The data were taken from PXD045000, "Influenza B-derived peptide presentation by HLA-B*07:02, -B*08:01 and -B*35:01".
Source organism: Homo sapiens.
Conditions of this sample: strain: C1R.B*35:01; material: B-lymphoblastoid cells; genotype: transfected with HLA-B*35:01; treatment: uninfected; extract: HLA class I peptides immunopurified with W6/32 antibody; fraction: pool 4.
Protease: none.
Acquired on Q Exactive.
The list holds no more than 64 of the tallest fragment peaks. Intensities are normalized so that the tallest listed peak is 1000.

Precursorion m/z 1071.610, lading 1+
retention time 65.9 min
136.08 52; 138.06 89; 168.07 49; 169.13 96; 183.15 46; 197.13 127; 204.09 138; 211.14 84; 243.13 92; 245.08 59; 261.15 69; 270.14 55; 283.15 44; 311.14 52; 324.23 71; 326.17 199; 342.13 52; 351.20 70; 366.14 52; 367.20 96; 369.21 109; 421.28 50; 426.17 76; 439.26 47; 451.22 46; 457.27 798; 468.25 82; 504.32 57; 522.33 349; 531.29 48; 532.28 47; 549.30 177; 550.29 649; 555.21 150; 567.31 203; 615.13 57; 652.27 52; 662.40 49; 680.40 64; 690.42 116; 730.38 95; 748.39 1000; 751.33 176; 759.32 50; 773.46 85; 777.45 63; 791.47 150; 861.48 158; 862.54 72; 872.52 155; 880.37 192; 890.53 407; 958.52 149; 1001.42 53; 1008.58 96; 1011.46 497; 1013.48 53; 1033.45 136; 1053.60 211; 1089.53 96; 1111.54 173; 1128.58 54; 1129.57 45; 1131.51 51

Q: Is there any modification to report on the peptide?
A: No, nothing to report.

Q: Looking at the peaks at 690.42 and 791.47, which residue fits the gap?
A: The residue matching the gap of 101.05 is threonine (T), residue mass 101.05.

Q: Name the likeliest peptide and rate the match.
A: LPLPTPATVY
Estimated probability: 99%

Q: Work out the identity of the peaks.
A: y5 = 550.29, y7 = 748.39, y8 = 861.48, y9 = 958.52, b2 = 211.14, b3 = 324.23, b4 = 421.28, b5 = 522.33, b7 = 690.42, b8 = 791.47, b9 = 890.53, y5-H2O = 532.28, y7-H2O = 730.38, b5-H2O = 504.32, b8-H2O = 773.46, b9-H2O = 872.52, a2 = 183.15, a9 = 862.54, prec-H2O = 1053.60, TPA internal = 270.14, PTPA internal = 367.20, PATV internal = 369.21, PTPAT internal = 468.25, PTPATV internal = 567.31, immonium Y = 136.08

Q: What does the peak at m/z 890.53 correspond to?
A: For m/z 890.53, the assignment is b9: the first 9 residues (LPLPTPATV), charge 1+.

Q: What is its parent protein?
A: Inactive histone-lysine N-methyltransferase 2E (KMT2E, Q8IZD2), residues 1215 to 1224.